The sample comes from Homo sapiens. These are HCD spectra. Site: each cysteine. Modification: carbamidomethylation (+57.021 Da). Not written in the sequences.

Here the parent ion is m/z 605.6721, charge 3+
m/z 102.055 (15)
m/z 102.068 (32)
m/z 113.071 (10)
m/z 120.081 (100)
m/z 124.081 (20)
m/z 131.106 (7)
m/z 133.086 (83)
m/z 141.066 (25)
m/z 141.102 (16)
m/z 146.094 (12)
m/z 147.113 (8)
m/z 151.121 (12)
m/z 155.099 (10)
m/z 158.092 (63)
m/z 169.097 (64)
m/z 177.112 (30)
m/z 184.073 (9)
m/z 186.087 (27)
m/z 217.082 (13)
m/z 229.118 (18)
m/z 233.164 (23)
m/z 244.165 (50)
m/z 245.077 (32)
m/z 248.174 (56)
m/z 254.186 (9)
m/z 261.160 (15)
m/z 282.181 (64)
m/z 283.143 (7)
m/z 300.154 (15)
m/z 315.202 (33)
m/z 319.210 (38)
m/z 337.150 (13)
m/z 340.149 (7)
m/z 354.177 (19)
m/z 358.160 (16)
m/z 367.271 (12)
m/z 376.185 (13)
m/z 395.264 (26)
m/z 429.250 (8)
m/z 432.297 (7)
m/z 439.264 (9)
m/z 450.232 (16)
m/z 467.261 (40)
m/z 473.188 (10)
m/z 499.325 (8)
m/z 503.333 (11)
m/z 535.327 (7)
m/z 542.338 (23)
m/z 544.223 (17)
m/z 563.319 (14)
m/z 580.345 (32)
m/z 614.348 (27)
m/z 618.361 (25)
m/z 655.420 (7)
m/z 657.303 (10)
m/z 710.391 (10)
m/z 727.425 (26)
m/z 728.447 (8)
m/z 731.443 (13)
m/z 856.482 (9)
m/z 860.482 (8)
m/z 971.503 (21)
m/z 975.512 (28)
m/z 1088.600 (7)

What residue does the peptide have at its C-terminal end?
K, that is, lysine.

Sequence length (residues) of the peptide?
Residues: 17.

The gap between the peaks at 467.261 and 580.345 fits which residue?
The two peaks differ by 113.084; this matches leucine or isoleucine (L/I), residue mass 113.084.

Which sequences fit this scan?
NAPAIIFIDEIDAIATK
Confidence: 0.90

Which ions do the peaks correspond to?
102.055 [Imm-E]; 120.081 [Imm-F]; 147.113 [y_1]; 158.092 [a_2]; 186.087 [b_2]; 283.143 [b_3]; 337.150 [b_4-NH3]; 354.177 [b_4]; 450.232 [b_5-NH3]; 467.261 [b_5]; 473.188 [DEID internal]; 542.338 [PAIIF internal]; 563.319 [b_6-NH3]; 580.345 [b_6]; 618.361 [y_6]; 655.420 [PAIIFI internal]; 710.391 [b_7-NH3]; 727.425 [b_7]; 731.443 [y_7]; 860.482 [y_8]; 975.512 [y_9]; 1088.600 [y_10]

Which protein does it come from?
26S proteasome regulatory subunit 6B (PSMC4, P43686), residues 257 to 273.